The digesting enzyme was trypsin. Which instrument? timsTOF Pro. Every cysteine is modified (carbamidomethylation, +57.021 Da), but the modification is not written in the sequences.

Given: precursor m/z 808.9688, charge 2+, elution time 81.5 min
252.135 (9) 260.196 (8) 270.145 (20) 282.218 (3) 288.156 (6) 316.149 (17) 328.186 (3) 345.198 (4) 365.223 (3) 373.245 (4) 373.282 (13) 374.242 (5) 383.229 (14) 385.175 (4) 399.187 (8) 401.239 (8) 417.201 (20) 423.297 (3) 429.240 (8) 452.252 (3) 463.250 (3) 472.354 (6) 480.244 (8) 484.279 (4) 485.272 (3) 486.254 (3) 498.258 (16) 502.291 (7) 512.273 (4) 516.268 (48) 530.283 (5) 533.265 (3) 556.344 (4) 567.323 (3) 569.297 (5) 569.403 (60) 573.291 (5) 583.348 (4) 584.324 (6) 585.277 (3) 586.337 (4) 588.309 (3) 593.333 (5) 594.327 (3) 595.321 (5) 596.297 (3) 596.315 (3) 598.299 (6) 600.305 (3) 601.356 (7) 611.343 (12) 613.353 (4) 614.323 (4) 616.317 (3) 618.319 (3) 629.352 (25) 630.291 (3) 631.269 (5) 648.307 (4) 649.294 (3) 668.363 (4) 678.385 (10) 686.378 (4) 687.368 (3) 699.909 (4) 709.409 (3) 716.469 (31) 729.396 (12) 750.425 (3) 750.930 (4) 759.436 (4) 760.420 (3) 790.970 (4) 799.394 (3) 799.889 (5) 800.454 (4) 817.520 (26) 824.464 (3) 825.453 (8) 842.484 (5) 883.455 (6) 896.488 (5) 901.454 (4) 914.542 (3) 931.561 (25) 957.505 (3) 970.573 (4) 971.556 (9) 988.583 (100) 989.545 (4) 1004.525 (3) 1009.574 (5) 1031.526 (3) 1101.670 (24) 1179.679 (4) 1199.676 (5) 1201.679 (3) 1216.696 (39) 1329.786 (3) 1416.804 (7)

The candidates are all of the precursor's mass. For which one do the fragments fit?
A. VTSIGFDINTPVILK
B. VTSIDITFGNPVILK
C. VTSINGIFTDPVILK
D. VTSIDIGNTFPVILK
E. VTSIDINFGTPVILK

The peptide is VTSIDIGNTFPVILK (D).

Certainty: very high
Matched peaks: 260.196 -> y(2), 270.145 -> b(3)-18, 288.156 -> b(3), 316.149 -> int. SID, 373.245 -> a(4), 373.282 -> y(3), 383.229 -> b(4)-18, 401.239 -> b(4), 417.201 -> int. TSID, 423.297 -> int. PVIL, 472.354 -> y(4), 498.258 -> b(5)-18, 516.268 -> b(5), 569.403 -> y(5), 601.356 -> a(6), 611.343 -> b(6)-18, 629.352 -> b(6), 668.363 -> b(7)-18, 686.378 -> b(7), 699.909 -> y(13)-18^2, 716.469 -> y(6), 750.425 -> y(14)-18^2, 750.930 -> y(14)-17^2, 759.436 -> y(14)^2, 800.454 -> precursor-17^2, 817.520 -> y(7), 883.455 -> b(9)-18, 901.454 -> b(9), 914.542 -> y(8)-17, 931.561 -> y(8), 970.573 -> y(9)-18, 971.556 -> y(9)-17, 988.583 -> y(9), 1101.670 -> y(10), 1199.676 -> y(11)-17, 1216.696 -> y(11), 1329.786 -> y(12), 1416.804 -> y(13)